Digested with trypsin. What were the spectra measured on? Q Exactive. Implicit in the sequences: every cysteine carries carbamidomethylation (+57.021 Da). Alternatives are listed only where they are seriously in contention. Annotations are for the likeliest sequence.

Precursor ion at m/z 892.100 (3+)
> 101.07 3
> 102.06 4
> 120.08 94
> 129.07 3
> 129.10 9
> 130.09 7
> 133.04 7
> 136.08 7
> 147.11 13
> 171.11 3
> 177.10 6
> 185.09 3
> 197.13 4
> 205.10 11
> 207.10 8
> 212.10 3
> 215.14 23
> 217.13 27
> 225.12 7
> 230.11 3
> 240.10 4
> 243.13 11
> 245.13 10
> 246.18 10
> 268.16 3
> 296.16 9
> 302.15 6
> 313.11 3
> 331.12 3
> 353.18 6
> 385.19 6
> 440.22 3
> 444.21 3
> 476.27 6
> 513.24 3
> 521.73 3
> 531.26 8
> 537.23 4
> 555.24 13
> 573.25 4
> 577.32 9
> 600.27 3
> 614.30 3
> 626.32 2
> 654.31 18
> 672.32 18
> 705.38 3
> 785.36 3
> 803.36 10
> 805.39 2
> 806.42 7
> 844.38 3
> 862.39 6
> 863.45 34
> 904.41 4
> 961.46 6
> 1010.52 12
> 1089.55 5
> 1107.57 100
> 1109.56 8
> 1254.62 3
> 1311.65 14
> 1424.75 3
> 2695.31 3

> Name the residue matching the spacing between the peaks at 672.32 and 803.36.
The gap amounts to 131.04; the matching residue is methionine (M) at residue mass 131.04.

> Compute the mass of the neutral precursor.
The expression (m/z − 1.00728) × 3 evaluates to 2673.278 Da.

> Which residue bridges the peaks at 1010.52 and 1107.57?
They sit 97.05 apart, and that matches proline (P) (residue mass 97.05).

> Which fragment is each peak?
101.07 -> immonium Q, 102.06 -> a1, 120.08 -> immonium F, 129.07 -> internal AG, 129.10 -> y1-H2O, 130.09 -> y1-NH3, 133.04 -> immonium C(cam), 147.11 -> y1, 171.11 -> internal IG, 177.10 -> internal GF-CO, 205.10 -> internal GF, 212.10 -> internal TQ-H2O, 215.14 -> a2, 217.13 -> internal FP-CO, 225.12 -> b2-H2O, 230.11 -> internal TQ, 243.13 -> b2, 245.13 -> internal FP, 246.18 -> y2, 296.16 -> b3-H2O, 302.15 -> internal GFP, 331.12 -> internal AGSD, 353.18 -> b4-H2O, 440.22 -> b5-H2O, 476.27 -> y4, 531.26 -> internal PFGTQ, 555.24 -> b6-H2O, 573.25 -> b6, 577.32 -> y5, 654.31 -> b7-H2O, 672.32 -> b7, 705.38 -> y6, 785.36 -> b8-H2O, 803.36 -> b8, 806.42 -> y7, 863.45 -> y8, 904.41 -> b9, 1010.52 -> y9, 1089.55 -> y10-H2O, 1107.57 -> y10, 1254.62 -> y11, 1311.65 -> y12, 1424.75 -> y13

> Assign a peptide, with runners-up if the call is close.
1. ELAGSDVMTCSVIGFPFGTQTTEVK, probability 99%

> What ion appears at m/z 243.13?
m/z 243.13 is identified as b2, representing the first 2 residues (EL), charge 1+.

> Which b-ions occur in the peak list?
b2, b6, b7, b8 and b9.

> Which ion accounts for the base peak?
That peak, m/z 1107.57, is y10: the last 10 residues (PFGTQTTEVK), charge 1+.

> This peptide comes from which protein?
Deoxyribose-phosphate aldolase (deoC, A0AA87NRG5, Treponema medium), residues 49 to 73.